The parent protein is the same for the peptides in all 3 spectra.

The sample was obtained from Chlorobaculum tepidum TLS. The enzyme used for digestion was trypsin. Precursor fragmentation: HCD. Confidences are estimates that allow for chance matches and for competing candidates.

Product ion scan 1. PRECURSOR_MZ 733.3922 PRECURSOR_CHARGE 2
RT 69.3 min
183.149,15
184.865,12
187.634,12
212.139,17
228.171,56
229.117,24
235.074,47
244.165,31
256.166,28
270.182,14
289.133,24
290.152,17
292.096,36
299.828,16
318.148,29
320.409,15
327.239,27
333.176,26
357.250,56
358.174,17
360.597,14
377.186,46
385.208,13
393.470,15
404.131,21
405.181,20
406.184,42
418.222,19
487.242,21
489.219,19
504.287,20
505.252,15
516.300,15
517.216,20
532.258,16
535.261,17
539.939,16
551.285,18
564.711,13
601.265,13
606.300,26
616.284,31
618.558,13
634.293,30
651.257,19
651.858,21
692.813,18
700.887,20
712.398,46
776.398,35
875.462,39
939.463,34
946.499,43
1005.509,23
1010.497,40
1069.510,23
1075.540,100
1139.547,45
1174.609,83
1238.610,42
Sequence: VKVEAYGSQM(+15.99)PLK
Match probability: 0.99
What each peak is:
228.171	b2
327.239	b3
357.250	y3
504.287	y4
712.398	y7-CH4SO
776.398	y7
875.462	y8-CH4SO
939.463	y8
946.499	y9-CH4SO
1010.497	y9
1075.540	y10-CH4SO
1139.547	y10
1174.609	y11-CH4SO
1238.610	y11

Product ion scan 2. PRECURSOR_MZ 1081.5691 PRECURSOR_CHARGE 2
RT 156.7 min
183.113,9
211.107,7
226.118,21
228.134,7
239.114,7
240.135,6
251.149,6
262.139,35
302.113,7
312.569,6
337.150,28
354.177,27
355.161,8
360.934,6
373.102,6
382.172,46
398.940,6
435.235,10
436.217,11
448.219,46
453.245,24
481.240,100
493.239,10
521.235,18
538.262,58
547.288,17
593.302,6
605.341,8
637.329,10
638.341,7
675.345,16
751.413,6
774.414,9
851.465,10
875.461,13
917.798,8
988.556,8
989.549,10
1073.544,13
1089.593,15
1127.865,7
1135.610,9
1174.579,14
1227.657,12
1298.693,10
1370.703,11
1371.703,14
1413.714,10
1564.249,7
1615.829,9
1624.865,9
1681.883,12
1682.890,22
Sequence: (-17.03)-QVGNVGVLDAHTLTVQVWDK
Match probability: 0.99
What each peak is:
183.113	a2
211.107	b2
228.134	int. VQ
239.114	int. HT
240.135	a3
262.139	y2
302.113	int. WD
354.177	a4
382.172	b4
448.219	y3
453.245	a5
481.240	b5
521.235	b6-NH3
538.262	b6
547.288	y4
637.329	b7
675.345	y5
774.414	y6
875.461	y7
1073.544	b11
1089.593	y9
1174.579	b12
1370.703	b14-H2O
1371.703	b14-H2O M+1
1615.829	b16
1624.865	y14
1681.883	y15
1682.890	y15 M+1

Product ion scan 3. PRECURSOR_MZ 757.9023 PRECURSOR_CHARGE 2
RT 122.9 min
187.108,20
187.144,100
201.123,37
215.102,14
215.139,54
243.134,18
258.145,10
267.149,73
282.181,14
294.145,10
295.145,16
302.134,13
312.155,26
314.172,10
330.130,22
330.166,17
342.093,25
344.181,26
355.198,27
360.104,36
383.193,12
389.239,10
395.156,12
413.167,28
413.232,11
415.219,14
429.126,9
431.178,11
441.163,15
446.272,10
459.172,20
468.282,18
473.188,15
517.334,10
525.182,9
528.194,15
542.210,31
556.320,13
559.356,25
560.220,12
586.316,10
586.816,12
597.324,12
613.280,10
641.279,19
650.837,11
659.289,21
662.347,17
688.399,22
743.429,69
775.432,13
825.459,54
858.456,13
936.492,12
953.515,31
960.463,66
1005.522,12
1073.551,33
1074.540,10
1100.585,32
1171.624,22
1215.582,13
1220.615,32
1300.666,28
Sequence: TIEAFQHELASIR
Match probability: 0.99
What each peak is:
187.144	a2
215.139	b2
314.172	int. IEA
344.181	b3
413.232	y7²⁺
415.219	b4
446.272	y4
559.356	y5
586.316	y10²⁺
586.816	y10²⁺ M+1
650.837	y11²⁺
688.399	y6
825.459	y7
936.492	y8-NH3
953.515	y8
1100.585	y9
1171.624	y10
1300.666	y11

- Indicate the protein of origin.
  Ribosome-recycling factor (frr, Q8KC49).

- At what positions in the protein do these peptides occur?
  TIEAFQHELASIR (17-29), VKVEAYGSQMPLK (41-53), QVGNVGVLDAHTLTVQVWDK (54-73).

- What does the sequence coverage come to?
  46 of 186 residues, which is 25%.